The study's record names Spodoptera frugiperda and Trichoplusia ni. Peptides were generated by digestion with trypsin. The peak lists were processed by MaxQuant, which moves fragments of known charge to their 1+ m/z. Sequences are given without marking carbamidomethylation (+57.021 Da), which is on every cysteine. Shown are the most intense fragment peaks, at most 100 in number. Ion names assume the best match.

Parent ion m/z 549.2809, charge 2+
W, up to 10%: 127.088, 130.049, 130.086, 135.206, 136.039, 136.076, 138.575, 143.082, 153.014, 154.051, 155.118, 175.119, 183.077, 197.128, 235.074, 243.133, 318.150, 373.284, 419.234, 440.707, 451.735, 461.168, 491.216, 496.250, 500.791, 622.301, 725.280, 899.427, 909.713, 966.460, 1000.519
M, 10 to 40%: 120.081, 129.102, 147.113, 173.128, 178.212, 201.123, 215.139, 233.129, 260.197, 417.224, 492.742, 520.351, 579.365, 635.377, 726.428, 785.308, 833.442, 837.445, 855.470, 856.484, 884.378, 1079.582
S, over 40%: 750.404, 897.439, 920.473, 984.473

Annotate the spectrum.
y1: 147.113
y2: 260.197
y3: 373.284
y4: 520.351
y5: 635.377
y6: 750.404
y7: 897.439
y8: 984.473
y8 2+: 492.742
b2: 201.123
b6: 725.280
y1-H2O: 129.102
y1-NH3: 130.086
y7-CH4SO: 833.442
y7-NH3 2+: 440.707
y8-CH4SO: 920.473
y8-H2O: 966.460
a2: 173.128
internal SM[+15.9949]: 235.074
internal N[+0.9840]DFI: 491.216
F immonium: 120.081

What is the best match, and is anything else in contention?
ISM[+15.9949]N[+0.9840]DFIIK
Certainty: 99%
Other candidates: none close